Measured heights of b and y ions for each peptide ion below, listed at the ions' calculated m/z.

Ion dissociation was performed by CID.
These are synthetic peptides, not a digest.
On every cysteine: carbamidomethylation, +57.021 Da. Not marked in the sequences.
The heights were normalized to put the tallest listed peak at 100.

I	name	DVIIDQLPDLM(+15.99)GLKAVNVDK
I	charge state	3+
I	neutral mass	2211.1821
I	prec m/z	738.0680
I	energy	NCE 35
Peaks
215.1026; 2 [b2]
328.1867; 13 [b3]
441.2708; 7 [b4]
472.2822; 2 [y9²⁺]
556.2977; 3 [b5]
602.3419; 2 [y11²⁺]
645.3566; 1 [y6]
684.3563; 6 [b6]
708.3818; 83 [y13²⁺]
764.9238; 26 [y14²⁺]
797.4404; 19 [b7]
828.9531; 22 [y15²⁺]
869.4764; 2 [b16²⁺]
886.5356; 97 [y8]
943.5571; 100 [y9]
999.5507; 28 [y18²⁺]

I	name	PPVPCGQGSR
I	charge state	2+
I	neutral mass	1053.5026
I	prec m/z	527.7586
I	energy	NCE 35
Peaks
175.1190; 2 [y1]
195.1128; 4 [b2]
294.1812; 22 [b3]
381.1716; 41 [y7²⁺]
391.2340; 1 [b4]
430.7058; 9 [y8²⁺]
479.2322; 9 [y9²⁺]
504.2525; 5 [y5]
664.2831; 4 [y6]
736.3447; 1 [b7]
761.3359; 100 [y7]
860.4043; 8 [y8]
880.3982; 3 [b9]
957.4571; 11 [y9]

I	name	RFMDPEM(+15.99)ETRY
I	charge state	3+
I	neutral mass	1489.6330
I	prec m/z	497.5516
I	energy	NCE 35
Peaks
182.0812; 27 [y1]
275.6258; 2 [b4²⁺]
284.6399; 2 [y4²⁺]
304.1768; 3 [b2]
324.1521; 12 [b5²⁺]
338.1823; 11 [y2]
358.1576; 74 [y5²⁺]
388.6734; 36 [b6²⁺]
422.6789; 4 [y6²⁺]
435.2173; 13 [b3]
439.2299; 37 [y3]
462.1911; 100 [b7²⁺]
471.2053; 41 [y7²⁺]
526.7124; 22 [b8²⁺]
528.7188; 5 [y8²⁺]
550.2442; 93 [b4]
568.2725; 64 [y4]
577.2363; 13 [b9²⁺]
647.2970; 22 [b5]
655.2868; 61 [b10²⁺]
667.7732; 1 [y10²⁺]
715.3079; 55 [y5]
776.3396; 44 [b6]
844.3505; 1 [y6]
923.3750; 2 [b7]

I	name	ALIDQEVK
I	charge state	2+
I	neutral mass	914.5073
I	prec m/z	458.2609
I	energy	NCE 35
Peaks
147.1128; 3 [y1]
185.1284; 23 [b2]
246.1812; 3 [y2]
298.2125; 7 [b3]
366.2003; 16 [y6²⁺]
375.2238; 1 [y3]
413.2395; 4 [b4]
422.7424; 5 [y7²⁺]
503.2824; 4 [y4]
618.3093; 35 [y5]
670.3406; 4 [b6]
731.3934; 100 [y6]
769.4091; 9 [b7]

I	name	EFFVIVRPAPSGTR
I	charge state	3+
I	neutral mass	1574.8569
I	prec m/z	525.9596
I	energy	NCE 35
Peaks
175.1190; 1 [y1]
259.1401; 5 [y5²⁺]
277.1183; 2 [b2]
343.1850; 4 [y7²⁺]
420.2201; 1 [y4]
421.2356; 37 [y8²⁺]
424.1867; 3 [b3]
446.2580; 4 [b7²⁺]
470.7698; 100 [y9²⁺]
517.2729; 8 [y5]
576.8460; 20 [y11²⁺]
636.3392; 1 [b5]
650.3802; 15 [y12²⁺]
650.8561; 13 [b12²⁺]
685.3628; 40 [y7]

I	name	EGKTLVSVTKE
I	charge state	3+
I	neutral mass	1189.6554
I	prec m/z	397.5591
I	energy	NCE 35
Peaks
148.0604; 5 [y1]
187.0713; 6 [b2]
238.6394; 11 [y4²⁺]
276.1554; 5 [y2]
282.1554; 100 [y5²⁺]
315.1663; 6 [b3]
331.6896; 10 [y6²⁺]
377.2031; 43 [y3]
388.2316; 35 [y7²⁺]
416.2140; 3 [b4]
458.2609; 1 [b9²⁺]
476.2715; 23 [y4]
502.8029; 3 [y9²⁺]
522.3084; 4 [b10²⁺]
529.2980; 3 [b5]
531.3137; 3 [y10²⁺]
563.3035; 81 [y5]
628.3665; 4 [b6]

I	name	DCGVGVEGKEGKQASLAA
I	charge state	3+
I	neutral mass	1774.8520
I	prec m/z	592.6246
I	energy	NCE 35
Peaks
276.0649; 12 [b2]
333.0863; 7 [b3]
432.2453; 12 [y5]
489.1762; 3 [b5]
501.7826; 2 [y10²⁺]
516.2267; 3 [b10²⁺]
530.2933; 12 [y11²⁺]
544.7375; 4 [b11²⁺]
560.3038; 4 [y6]
608.7850; 1 [b12²⁺]
644.3488; 5 [y13²⁺]
672.8143; 80 [b13²⁺]
688.3988; 2 [y7]
708.3328; 6 [b14²⁺]
717.2872; 4 [b7]
722.3937; 12 [y15²⁺]
745.4203; 2 [y8]
750.9045; 100 [y16²⁺]
751.8488; 23 [b15²⁺]
808.3909; 72 [b16²⁺]
843.9094; 53 [b17²⁺]

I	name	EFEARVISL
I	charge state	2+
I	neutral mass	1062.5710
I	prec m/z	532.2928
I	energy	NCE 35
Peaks
219.1339; 100 [y2]
277.1183; 6 [b2]
332.2180; 11 [y3]
394.2372; 4 [y7²⁺]
406.1609; 4 [b3]
423.2294; 4 [b7²⁺]
431.2864; 7 [y4]
466.7455; 28 [b8²⁺]
467.7715; 3 [y8²⁺]
477.1980; 3 [b4]
587.3875; 8 [y5]
633.2991; 4 [b5]
658.4246; 13 [y6]
732.3675; 7 [b6]
787.4672; 15 [y7]
845.4516; 58 [b7]
932.4836; 10 [b8]
934.5356; 3 [y8]

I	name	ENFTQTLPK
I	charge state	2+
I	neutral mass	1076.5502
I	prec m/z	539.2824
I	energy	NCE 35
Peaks
244.1656; 100 [y2]
357.2496; 20 [y3]
391.1612; 4 [b3]
417.7396; 13 [y7²⁺]
458.2973; 45 [y4]
474.7611; 28 [y8²⁺]
492.2089; 2 [b4]
586.3559; 31 [y5]
620.2675; 1 [b5]
687.4036; 35 [y6]
721.3151; 2 [b6]
834.3992; 32 [b7]

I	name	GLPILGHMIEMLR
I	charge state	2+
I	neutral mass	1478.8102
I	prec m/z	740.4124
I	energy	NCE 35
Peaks
268.1656; 1 [b3]
381.2496; 4 [b4]
419.2435; 3 [y3]
465.2384; 2 [y7²⁺]
466.7729; 4 [b9²⁺]
494.3337; 3 [b5]
548.2861; 3 [y4]
550.2912; 9 [y9²⁺]
551.3552; 2 [b6]
606.8332; 1 [y10²⁺]
655.3596; 100 [y11²⁺]
661.3702; 5 [y5]
688.4141; 2 [b7]
792.4106; 7 [y6]
819.4545; 2 [b8]
929.4695; 11 [y7]
932.5386; 2 [b9]
986.4910; 32 [y8]
1061.5812; 3 [b10]
1099.5751; 11 [y9]
1212.6592; 2 [y10]
1305.7058; 1 [b12]
1309.7119; 2 [y11]